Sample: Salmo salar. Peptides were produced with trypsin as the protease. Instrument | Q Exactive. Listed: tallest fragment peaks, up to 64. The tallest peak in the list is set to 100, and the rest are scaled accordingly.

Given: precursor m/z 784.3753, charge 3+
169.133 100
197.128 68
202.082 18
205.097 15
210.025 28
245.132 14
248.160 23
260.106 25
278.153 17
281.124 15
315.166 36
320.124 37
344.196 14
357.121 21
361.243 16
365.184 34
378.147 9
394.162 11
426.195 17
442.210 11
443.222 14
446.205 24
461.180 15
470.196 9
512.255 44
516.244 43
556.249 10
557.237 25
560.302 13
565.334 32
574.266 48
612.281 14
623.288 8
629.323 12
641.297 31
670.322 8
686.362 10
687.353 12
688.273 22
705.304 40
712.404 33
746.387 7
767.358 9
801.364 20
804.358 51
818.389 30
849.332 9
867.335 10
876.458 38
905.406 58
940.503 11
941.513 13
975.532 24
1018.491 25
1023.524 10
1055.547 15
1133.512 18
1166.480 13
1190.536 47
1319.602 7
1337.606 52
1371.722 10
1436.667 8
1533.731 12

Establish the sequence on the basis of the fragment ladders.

From precursor m/z 784.3753 and charge 3+, the neutral mass comes to 2350.104 Da.

Beginning at water plus a proton (19.018), read the y ions from the C-terminus:
y2 278.153: +259.135 = a gap that may be K + M (this step gives no order)
y3 365.184: +87.031 = S
y4 512.255: +147.071 = F
y5 641.297: +129.042 = E
y6 804.358: +163.061 = Y
y7 905.406: +101.048 = T
y8 1018.491: +113.085 = L/I
y9 1133.512: +115.021 = D
y10 1190.536: +57.024 = G
y11 1337.606: +147.070 = F
y12 1436.667: +99.061 = V
y13 1533.731: +97.064 = P
Going from the last y ion to the whole peptide (MH+): 817.38 = an open gap

b ladder, starting at 1.007 for a proton, read from the N-terminus:
b2 260.106: +259.099 = a gap that may be C(+57.02) + V, or M + Q (this step gives no order)
b4 461.180: +201.074 = a gap that may be N + S (this step gives no order)
b5 574.266: +113.086 = L/I
b6 705.304: +131.038 = M
b7 818.389: +113.085 = L/I

Together the steps give [gap 259.099][gap 201.074]LMLPVFGDLTYEFS[gap 259.135], with each open stretch written as its mass. Mass does not tell L from I, so L stands for either.

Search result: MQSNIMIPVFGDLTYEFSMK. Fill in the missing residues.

MQ accounts for the 259.099 gap (calc. 259.099).
SN accounts for the 201.074 gap (calc. 201.075).
MK accounts for the 259.135 gap (calc. 259.135).
The whole peptide comes to 2350.105 Da, against 2350.104 measured.

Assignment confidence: 99%
Annotated peaks: int PV-CO = 169.133, int PV = 197.128, int SN = 202.082, int FG = 205.097, int IM = 245.132, b2 = 260.106, y2 = 278.153, int SNI = 315.166, int FGD = 320.124, int PVF = 344.196, y3 = 365.184, int TYE = 394.162, int QSNI = 443.222, int SNIM = 446.205, b4 = 461.180, y4 = 512.255, int PVFGD = 516.244, b5-H2O = 556.249, b5-NH3 = 557.237, b5 = 574.266, y5-H2O = 623.288, y5 = 641.297, b6-NH3 = 688.273, b6 = 705.304, b7-NH3 = 801.364, y6 = 804.358, b7 = 818.389, y7 = 905.406, y8 = 1018.491, y9 = 1133.512, y10 = 1190.536, y11-H2O = 1319.602, y11 = 1337.606, y12 = 1436.667, y13 = 1533.731